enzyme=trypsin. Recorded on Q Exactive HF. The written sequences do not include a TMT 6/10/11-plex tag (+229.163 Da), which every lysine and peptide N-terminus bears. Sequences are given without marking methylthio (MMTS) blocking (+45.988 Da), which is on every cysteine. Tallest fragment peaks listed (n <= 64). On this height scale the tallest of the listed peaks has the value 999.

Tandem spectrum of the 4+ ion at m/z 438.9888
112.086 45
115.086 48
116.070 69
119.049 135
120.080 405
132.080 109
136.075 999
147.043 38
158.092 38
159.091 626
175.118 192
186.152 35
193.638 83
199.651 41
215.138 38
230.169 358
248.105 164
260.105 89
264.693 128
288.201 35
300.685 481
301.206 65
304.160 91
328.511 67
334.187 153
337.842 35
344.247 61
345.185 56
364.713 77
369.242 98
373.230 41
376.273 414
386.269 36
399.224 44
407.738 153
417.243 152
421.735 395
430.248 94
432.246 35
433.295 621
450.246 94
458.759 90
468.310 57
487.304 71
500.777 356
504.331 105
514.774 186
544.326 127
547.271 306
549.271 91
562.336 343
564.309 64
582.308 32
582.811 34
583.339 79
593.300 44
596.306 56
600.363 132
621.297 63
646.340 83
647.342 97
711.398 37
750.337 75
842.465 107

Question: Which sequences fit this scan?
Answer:
1. RVDQNWYEGK: confident, 99%

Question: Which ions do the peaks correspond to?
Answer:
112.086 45 Imm-R-NH3
115.086 48 ?
116.070 69 ?
119.049 135 ?
120.080 405 ?
132.080 109 ?
136.075 999 Imm-Y
147.043 38 ?
158.092 38 ?
159.091 626 Imm-W
175.118 192 ?
186.152 35 ?
193.638 83 b1++
199.651 41 ?
215.138 38 ?
230.169 358 tag ion
248.105 164 ?
260.105 89 ?
264.693 128 ?
288.201 35 ?
300.685 481 b3++
301.206 65 ?
304.160 91 ?
328.511 67 ?
334.187 153 ?
337.842 35 ?
344.247 61 ?
345.185 56 ?
364.713 77 b4++
369.242 98 ?
373.230 41 ?
376.273 414 y1
386.269 36 b1
399.224 44 ?
407.738 153 ?
417.243 152 ?
421.735 395 b5++
430.248 94 ?
432.246 35 ?
433.295 621 y2
450.246 94 ?
458.759 90 ?
468.310 57 b2-NH3
487.304 71 ?
500.777 356 ?
504.331 105 ?
514.774 186 b6++
544.326 127 y3-H2O
547.271 306 ?
549.271 91 ?
562.336 343 y3
564.309 64 ?
582.308 32 ?
582.811 34 ?
583.339 79 b3-NH3
593.300 44 ?
596.306 56 b7++
600.363 132 b3
621.297 63 ?
646.340 83 ?
647.342 97 ?
711.398 37 b4-NH3
750.337 75 ?
842.465 107 b5

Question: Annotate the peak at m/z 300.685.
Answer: m/z 300.685 represents b3++, namely the first 3 residues (RVD), charge 2+.

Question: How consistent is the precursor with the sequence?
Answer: Calc. m/z 438.9913, error -5.7 ppm.

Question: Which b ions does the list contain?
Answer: b1, b3, b4, b5, b6 and b7.

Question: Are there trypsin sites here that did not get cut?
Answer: 1; cleavage was missed after R1.